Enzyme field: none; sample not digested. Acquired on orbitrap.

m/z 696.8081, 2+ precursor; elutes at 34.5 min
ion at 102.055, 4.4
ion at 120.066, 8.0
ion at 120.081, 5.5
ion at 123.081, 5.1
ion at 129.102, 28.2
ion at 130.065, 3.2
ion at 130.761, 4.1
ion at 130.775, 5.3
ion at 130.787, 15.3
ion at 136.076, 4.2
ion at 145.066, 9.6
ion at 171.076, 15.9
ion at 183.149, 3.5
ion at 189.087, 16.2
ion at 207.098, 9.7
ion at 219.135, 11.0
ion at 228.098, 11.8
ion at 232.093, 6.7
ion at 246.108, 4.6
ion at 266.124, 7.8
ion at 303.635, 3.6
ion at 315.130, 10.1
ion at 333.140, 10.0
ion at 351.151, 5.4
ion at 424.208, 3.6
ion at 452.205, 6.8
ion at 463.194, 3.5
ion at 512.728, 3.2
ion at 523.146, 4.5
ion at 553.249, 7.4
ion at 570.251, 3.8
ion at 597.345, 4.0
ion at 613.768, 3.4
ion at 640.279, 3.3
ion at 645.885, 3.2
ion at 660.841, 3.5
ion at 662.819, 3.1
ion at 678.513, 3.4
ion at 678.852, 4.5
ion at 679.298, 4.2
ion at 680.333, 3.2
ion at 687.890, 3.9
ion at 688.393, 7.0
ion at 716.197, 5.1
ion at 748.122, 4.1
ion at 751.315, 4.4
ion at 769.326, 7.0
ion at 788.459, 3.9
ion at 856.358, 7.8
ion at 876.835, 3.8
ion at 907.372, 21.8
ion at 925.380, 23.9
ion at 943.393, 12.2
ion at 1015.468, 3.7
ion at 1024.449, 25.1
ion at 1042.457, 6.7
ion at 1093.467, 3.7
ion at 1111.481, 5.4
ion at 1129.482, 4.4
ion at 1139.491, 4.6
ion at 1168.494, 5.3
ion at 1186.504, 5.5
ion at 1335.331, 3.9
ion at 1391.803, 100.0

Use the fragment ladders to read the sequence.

Given a precursor m/z of 696.8081 and a charge of 2+, the neutral mass equals 1391.602 Da.

We read the y series from the C-terminus, starting from water plus a proton (19.018):
y1 120.066: +101.048 = T
y2 207.098: +87.032 = S
y4 351.151: +144.053 = a gap that may be G + S (this step gives no order)
Remainder from the last y ion to MH+: 1041.46 = unidentified residues

b series, N-terminal residue first, counted from a proton (1.007):
b? 266.124: +265.117 = a gap that may be H + Q (this step gives no order)
b? 452.205: +186.081 = W
b? 553.249: +101.044 = T
b? 640.279: +87.030 = S
b? 769.326: +129.047 = E
b? 856.358: +87.032 = S
b? 943.393: +87.035 = S
b? 1042.457: +99.064 = V
b? 1129.482: +87.025 = S
b? 1186.504: +57.022 = G
How far from the last b ion to MH+ minus water? 188.09 = a gap that may be S + T (this step gives no order)

Together the steps give {265.117}WTSESSVSGST, with each open stretch written as its mass.

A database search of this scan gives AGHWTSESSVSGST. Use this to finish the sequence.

- AGH: calculated 265.117, observed 265.117
Calculated mass 1391.595 Da; observed 1391.602 Da.

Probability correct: 0.99
Peaks accounted for: 102.06 (y1-H2O), 120.07 (y1), 189.09 (y2-H2O), 207.10 (y2), 232.09 (int. SGS), 246.11 (y3-H2O), 266.12 (b3), 333.14 (y4-H2O), 351.15 (y4), 424.21 (a4), 452.21 (b4), 463.19 (b9-H2O++), 512.73 (b10-H2O++), 553.25 (b5), 640.28 (b6), 751.32 (b7-H2O), 769.33 (b7), 856.36 (b8), 925.38 (b9-H2O), 943.39 (b9), 1024.45 (b10-H2O), 1042.46 (b10), 1111.48 (b11-H2O), 1129.48 (b11), 1168.49 (b12-H2O), 1186.50 (b12)